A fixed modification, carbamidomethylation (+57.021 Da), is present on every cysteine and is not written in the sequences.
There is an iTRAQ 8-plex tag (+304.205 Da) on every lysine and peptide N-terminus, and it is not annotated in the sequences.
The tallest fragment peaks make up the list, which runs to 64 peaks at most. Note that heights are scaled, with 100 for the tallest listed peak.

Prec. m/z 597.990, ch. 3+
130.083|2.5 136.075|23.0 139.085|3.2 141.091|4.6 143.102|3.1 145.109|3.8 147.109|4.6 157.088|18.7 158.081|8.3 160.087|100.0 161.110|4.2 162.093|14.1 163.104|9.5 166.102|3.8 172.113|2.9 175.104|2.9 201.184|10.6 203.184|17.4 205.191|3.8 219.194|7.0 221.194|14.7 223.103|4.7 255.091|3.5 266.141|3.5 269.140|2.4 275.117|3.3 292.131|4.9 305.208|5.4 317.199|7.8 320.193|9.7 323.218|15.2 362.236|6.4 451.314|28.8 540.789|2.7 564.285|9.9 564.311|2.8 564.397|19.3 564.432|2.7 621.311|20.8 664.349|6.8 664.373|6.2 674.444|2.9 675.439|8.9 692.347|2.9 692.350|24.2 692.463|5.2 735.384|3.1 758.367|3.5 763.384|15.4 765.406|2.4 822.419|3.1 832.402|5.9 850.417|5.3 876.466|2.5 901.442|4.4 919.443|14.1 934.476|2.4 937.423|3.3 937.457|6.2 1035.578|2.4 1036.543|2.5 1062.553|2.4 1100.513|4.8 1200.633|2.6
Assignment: GSDGAASSYQLK
Conf.: 99%
Formula: C63[13C]14H126N20[15N]2O26; Calculated mass: 1790.9624 Da; Bond coverage: 10 of 11; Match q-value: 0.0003; From protein: Dynactin subunit 1 (Dctn1, O08788); Position in protein: 350-361; Taxon: Mus musculus; Precursor neutral mass: 1790.948 Da; Residues the ladder does not order: S2-D3
Matched peaks: 136.075 is immonium Y, 362.236 is b1, 451.314 is y1, 564.285 is b3, 564.397 is y2, 621.311 is b4, 664.349 is a5, 674.444 is y3-H2O, 675.439 is y3-NH3, 692.350 is b5, 692.463 is y3, 763.384 is b6, 822.419 is a7, 832.402 is b7-H2O, 850.417 is b7, 919.443 is b8-H2O, 937.457 is b8, 1100.513 is b9

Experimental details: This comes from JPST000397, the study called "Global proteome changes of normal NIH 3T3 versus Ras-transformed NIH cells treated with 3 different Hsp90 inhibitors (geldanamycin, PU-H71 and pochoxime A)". Sample: Mus musculus. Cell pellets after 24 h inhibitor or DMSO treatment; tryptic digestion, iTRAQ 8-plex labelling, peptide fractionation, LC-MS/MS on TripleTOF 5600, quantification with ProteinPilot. Experimental condition: material: cultured fibroblast cells; time: 24 h treatment; medium: DMEM with 10% fetal bovine serum; mixed in run: normal NIH-3T3 and Ras-transformed NIH-3T3 cells treated with vehicle (DMSO), geldanamycin, PU-H71 or pochoxime A. Protease: trypsin. Acquisition was done on TripleTOF 5600.